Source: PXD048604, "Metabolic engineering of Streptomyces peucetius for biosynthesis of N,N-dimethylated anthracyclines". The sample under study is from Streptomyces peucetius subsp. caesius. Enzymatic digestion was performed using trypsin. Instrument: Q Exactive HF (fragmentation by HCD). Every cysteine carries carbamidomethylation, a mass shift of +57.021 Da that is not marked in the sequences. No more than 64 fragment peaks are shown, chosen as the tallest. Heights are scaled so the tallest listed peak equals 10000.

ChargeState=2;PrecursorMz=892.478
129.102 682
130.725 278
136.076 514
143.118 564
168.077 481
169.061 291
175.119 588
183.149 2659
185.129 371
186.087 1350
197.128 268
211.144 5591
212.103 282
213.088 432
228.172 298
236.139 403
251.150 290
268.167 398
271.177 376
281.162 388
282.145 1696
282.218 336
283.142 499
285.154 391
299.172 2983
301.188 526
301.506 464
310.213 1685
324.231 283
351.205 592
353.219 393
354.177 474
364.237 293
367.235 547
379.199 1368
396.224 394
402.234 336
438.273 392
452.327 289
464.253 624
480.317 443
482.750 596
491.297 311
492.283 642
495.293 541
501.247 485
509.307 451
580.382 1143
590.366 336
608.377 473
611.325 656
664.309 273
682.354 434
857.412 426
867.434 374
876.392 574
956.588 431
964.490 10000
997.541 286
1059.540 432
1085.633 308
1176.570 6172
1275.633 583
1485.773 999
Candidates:
  QGLPLVPDPGGAAFYGPK (almost certain, 99%)
Intensity explained: 82%
Bond coverage: 11 of 17
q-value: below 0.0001
Protein: Threonine--tRNA ligase (thrS, A0ABY6I2I6)
Peak annotations: y10 at 964.490 | y12 at 1176.570 | LP internal at 211.144 | b3 at 299.172 | LP-CO internal at 183.149 | b3-NH3 at 282.145 | PLV internal at 310.213 | b4-NH3 at 379.199 | b2 at 186.087 | a6 at 580.382 | y15 at 1485.773 | y1-H2O at 129.102 | y5 at 611.325 | b5-NH3 at 492.283 | y4 at 464.253 | y10++ at 482.750 | y13 at 1275.633 | y3 at 301.188 | Y immonium at 136.076 | PGGA internal at 283.142 | PGGAAF internal at 501.247 | b2-H2O at 168.077 | PGGAA internal at 354.177 | b6 at 608.377 | b5 at 509.307 | y6 at 682.354 | PD internal at 213.088 | GLP internal at 268.167 | b4 at 396.224 | b3-H2O at 281.162 | a3 at 271.177 | y9 at 867.434 | b6-H2O at 590.366 | b5-H2O at 491.297 | b2-NH3 at 169.061 | LPL internal at 324.231 | PGG internal at 212.103 | VP internal at 197.128